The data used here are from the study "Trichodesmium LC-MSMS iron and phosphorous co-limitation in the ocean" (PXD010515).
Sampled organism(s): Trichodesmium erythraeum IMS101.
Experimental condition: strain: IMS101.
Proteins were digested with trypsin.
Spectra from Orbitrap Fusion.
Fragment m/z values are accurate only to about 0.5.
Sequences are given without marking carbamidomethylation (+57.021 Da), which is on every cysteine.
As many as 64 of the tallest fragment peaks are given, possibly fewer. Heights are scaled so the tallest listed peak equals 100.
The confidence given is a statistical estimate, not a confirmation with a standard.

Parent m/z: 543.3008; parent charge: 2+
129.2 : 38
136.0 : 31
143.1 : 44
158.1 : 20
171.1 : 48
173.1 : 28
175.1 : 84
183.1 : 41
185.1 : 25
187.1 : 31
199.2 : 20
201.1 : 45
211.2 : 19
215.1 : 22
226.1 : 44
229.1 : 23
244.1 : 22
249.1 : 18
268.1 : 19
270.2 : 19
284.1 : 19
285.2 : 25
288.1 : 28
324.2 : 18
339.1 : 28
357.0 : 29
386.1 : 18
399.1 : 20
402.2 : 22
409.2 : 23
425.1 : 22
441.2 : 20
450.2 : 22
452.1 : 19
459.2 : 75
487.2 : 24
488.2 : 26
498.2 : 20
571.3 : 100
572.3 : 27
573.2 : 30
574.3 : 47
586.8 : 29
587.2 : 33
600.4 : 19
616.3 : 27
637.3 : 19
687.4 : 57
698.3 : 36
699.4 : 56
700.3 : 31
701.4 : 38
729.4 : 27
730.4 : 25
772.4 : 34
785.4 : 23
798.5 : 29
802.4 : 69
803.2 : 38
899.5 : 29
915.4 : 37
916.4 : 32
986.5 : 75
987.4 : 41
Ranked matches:
1) VAIDLDGNLR (prob. 99%)
Mods: none; Mass error: -0.6 ppm; Cleavages seen: 9 of 9; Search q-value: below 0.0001; Protein's organism: Trichodesmium erythraeum; Precursor neutral mass: 1084.587 Da; Order not shown by the fragments: none
Peaks accounted for: 175.1 y1, 288.1 y2, 402.2 y3, 459.2 y4, 574.3 y5, 687.4 y6, 802.4 y7, 915.4 y8, 986.5 y9, 171.1 b2, 284.1 b3, 399.1 b4, 798.5 b8, 158.1 y1-NH3, 270.2 y2-H2O, 441.2 y4-H2O, 785.4 y7-NH3, 143.1 a2, 803.2 y7 M+1, 987.4 y9 M+1